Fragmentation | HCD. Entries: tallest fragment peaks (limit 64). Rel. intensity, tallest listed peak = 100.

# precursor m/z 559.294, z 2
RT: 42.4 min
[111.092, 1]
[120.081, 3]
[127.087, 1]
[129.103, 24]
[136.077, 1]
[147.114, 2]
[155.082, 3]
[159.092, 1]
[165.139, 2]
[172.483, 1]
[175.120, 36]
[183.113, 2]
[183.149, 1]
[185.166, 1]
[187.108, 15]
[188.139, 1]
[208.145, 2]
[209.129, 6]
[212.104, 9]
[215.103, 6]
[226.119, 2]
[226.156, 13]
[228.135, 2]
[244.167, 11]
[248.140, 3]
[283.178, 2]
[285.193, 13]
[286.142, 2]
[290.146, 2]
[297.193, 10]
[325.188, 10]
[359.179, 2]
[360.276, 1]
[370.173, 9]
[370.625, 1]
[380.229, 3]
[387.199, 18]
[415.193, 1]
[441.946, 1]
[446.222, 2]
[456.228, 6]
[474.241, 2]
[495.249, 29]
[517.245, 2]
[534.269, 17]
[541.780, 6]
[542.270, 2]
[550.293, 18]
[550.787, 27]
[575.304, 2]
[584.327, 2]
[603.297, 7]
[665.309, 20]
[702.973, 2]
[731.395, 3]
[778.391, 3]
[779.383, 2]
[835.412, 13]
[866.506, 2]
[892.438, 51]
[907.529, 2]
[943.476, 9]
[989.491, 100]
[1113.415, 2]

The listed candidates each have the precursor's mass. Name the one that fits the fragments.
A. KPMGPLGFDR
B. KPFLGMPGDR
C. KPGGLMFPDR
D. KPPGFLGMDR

The answer is C.

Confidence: 99%
Ion assignments:
| m/z | ion |
|---|---|
| 120.081 | immonium F |
| 127.087 | internal-PG-CO |
| 155.082 | internal-PG |
| 175.120 | y1 |
| 208.145 | b2-H2O |
| 209.129 | b2-NH3 |
| 212.104 | internal-PGG |
| 226.156 | b2 |
| 228.135 | internal-GGL |
| 283.178 | b3 |
| 290.146 | y2 |
| 325.188 | internal-PGGL |
| 359.179 | internal-GGLM |
| 370.173 | y3-NH3 |
| 387.199 | y3 |
| 456.228 | internal-PGGLM |
| 495.249 | y9++ |
| 517.245 | y4-NH3 |
| 534.269 | y4 |
| 550.293 | prec-H2O++ |
| 550.787 | prec-NH3++ |
| 584.327 | b6 |
| 603.297 | internal-PGGLMF |
| 665.309 | y5 |
| 731.395 | b7 |
| 778.391 | y6 |
| 835.412 | y7 |
| 892.438 | y8 |
| 943.476 | b9 |
| 989.491 | y9 |